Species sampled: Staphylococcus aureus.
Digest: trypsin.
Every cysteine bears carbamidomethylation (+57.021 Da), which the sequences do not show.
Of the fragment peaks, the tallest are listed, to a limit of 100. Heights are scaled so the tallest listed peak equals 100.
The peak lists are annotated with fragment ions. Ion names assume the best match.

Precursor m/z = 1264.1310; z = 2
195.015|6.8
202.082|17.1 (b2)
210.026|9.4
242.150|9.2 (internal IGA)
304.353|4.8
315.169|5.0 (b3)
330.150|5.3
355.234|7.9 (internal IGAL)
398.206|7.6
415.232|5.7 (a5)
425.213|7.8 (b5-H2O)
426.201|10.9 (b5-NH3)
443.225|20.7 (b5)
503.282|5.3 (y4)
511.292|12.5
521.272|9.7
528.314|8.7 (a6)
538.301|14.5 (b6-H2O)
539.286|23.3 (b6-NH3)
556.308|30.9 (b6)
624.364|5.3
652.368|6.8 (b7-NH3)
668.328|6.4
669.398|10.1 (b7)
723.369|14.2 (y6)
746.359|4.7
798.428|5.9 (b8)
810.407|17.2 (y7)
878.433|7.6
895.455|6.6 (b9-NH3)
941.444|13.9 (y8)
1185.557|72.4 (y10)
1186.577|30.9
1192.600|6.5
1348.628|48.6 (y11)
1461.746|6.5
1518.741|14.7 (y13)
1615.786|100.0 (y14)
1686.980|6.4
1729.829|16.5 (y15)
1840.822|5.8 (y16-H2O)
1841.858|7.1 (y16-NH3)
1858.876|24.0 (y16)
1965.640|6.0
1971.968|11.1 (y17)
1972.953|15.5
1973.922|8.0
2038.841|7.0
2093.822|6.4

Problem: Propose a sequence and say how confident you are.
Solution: SNIGALIENPGIYPFMSGYENLK - secure, 99%

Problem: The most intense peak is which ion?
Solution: m/z 1615.786 corresponds to y14, i.e. the last 14 residues (PGIYPFMSGYENLK), charge 1+.

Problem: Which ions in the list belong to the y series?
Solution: y4, y6, y7, y8, y10, y11, y13, y14, y15, y16 and y17.

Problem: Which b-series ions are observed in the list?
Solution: b2, b3, b5, b6, b7 and b8.